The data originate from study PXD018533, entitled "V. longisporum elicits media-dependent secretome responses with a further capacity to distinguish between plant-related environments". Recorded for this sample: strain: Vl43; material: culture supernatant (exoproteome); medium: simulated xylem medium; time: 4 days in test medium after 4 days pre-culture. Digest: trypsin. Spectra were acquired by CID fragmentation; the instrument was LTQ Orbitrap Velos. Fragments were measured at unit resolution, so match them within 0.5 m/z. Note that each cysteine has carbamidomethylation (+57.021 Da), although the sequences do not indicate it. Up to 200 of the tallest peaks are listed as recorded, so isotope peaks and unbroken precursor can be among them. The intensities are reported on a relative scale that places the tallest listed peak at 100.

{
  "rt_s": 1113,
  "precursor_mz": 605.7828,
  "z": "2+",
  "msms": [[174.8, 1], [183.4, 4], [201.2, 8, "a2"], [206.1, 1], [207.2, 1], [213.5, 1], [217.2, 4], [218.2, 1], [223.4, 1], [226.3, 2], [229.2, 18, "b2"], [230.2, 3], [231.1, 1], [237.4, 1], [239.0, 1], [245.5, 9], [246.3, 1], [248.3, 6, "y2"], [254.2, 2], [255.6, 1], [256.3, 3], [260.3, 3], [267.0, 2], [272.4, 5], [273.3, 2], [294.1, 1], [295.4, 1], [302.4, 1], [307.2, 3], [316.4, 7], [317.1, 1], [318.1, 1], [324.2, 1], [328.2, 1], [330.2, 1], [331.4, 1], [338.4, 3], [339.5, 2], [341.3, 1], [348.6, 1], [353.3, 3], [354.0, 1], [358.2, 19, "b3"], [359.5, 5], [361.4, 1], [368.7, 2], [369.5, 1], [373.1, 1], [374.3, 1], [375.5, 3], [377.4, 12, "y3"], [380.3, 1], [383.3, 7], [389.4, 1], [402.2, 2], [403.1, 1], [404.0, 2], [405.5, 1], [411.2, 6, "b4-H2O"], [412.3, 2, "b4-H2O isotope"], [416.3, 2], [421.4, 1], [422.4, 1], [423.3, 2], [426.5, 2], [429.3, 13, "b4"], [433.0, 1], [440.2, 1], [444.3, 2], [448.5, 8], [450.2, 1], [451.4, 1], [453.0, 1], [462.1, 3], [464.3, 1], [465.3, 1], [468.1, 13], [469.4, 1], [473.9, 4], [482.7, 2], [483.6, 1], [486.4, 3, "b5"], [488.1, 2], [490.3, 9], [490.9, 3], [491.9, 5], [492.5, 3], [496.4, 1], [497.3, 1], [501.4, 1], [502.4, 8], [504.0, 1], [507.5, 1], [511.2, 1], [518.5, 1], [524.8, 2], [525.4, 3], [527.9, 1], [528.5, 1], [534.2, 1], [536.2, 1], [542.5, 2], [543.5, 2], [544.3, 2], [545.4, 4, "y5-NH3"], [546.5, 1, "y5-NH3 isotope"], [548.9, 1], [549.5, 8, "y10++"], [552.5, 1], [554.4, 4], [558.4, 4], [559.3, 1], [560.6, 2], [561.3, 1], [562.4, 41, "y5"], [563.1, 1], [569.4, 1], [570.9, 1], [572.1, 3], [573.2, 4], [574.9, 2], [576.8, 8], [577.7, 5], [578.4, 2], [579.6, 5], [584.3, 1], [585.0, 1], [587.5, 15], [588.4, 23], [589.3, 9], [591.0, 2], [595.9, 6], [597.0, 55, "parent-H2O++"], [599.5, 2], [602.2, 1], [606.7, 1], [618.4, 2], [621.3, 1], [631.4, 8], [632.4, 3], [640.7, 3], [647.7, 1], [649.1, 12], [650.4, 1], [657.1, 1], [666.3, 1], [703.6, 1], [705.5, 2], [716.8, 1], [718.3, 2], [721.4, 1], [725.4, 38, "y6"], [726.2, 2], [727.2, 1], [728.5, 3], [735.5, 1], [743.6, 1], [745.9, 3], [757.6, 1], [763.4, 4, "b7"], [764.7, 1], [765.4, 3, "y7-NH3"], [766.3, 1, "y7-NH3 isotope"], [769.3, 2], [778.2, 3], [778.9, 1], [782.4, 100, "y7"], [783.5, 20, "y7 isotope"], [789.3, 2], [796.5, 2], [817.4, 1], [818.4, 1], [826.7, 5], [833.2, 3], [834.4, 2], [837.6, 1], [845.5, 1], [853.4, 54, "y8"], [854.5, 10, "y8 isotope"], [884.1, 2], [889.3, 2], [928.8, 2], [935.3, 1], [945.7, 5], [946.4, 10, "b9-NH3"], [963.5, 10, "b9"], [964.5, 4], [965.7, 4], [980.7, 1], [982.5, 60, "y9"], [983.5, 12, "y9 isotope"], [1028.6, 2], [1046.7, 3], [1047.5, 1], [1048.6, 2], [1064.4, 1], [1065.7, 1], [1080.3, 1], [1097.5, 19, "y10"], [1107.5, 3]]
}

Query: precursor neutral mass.
The value is 1209.551 Da, the product of (m/z − 1.00728) and 2.

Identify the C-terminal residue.
Lysine (K).

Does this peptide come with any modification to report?
None.

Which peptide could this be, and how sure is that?
IDEAGYNAETK (almost certain)

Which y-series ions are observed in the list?
y2, y3, y5, y6, y7, y8, y9 and y10.